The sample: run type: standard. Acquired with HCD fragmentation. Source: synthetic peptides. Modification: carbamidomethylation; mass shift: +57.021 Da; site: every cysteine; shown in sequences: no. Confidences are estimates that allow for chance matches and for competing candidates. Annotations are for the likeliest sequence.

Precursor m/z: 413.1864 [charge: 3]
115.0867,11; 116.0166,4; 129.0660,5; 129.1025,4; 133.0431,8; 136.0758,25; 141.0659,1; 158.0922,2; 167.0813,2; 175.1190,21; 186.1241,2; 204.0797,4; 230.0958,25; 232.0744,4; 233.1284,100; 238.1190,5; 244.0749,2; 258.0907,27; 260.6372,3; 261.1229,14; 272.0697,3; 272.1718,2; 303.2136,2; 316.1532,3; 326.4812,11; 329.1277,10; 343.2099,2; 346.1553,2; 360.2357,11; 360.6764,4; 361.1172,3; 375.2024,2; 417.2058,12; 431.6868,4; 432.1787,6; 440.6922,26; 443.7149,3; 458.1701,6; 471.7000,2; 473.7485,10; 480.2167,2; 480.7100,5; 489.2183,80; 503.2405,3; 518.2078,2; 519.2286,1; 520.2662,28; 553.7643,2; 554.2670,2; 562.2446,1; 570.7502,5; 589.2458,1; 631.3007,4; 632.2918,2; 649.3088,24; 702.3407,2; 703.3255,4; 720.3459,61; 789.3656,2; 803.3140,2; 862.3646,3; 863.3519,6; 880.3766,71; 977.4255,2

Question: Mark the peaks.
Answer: 175.1190 = y1, 303.2136 = y2, 360.2357 = y3, 520.2662 = y4, 260.6372 = y4++, 649.3088 = y5, 720.3459 = y6, 360.6764 = y6++, 880.3766 = y7, 440.6922 = y7++, 977.4255 = y8, 489.2183 = y8++, 326.4812 = y8+++, 570.7502 = y9++, 261.1229 = b2, 518.2078 = b4, 589.2458 = b5, 158.0922 = y1-NH3, 343.2099 = y3-NH3, 503.2405 = y4-NH3, 631.3007 = y5-H2O, 316.1532 = y5-H2O++, 702.3407 = y6-H2O, 703.3255 = y6-NH3, 862.3646 = y7-H2O, 863.3519 = y7-NH3, 431.6868 = y7-H2O++, 432.1787 = y7-NH3++, 480.2167 = y8-H2O++, 480.7100 = y8-NH3++, 233.1284 = a2, 186.1241 = int(GK), 204.0797 = int(CA-CO), 230.0958 = int(PC-CO), 232.0744 = int(CA), 258.0907 = int(PC), 329.1277 = int(PCA), 346.1553 = int(CGK), 361.1172 = int(CAE), 458.1701 = int(PCAE), 133.0431 = immonium C(cam), 136.0758 = immonium Y

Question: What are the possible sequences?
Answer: PYPCAECGKR (prob. 99%)